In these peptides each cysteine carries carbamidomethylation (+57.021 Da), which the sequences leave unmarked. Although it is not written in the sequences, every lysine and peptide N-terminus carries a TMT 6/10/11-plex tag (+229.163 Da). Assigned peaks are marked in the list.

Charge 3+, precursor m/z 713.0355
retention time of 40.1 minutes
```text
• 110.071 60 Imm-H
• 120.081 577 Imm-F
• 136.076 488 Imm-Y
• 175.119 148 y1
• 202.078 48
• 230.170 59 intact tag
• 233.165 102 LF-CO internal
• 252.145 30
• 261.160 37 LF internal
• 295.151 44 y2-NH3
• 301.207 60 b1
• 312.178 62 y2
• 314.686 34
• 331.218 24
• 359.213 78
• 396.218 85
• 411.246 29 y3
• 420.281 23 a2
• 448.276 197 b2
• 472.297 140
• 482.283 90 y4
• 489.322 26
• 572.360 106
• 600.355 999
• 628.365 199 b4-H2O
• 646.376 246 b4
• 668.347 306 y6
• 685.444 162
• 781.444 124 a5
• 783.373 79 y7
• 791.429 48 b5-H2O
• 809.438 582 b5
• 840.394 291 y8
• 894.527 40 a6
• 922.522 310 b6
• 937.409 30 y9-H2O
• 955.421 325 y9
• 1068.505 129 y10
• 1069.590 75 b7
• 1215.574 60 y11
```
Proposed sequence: AFPTYLFIDGN[+0.9840]GEAVHR
Conf.: 0.99
Modifications: deamidation on N11
Error: +0.2 ppm
Intensity explained: 74%
Bonds covered: 14 of 16
Precursor neutral mass: 2136.085 Da
Order not fixed by the main ion series: P3-T4, G12-E13

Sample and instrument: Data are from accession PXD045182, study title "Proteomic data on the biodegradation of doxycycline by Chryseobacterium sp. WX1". The material is from Chryseobacterium sp. P567. The sample: strain: WX1; material: cells; time: 24 h; medium: doxycycline degradation medium. Digestion enzyme: trypsin. The fragmentation method was HCD, and the measurements were made on Orbitrap Exploris 480.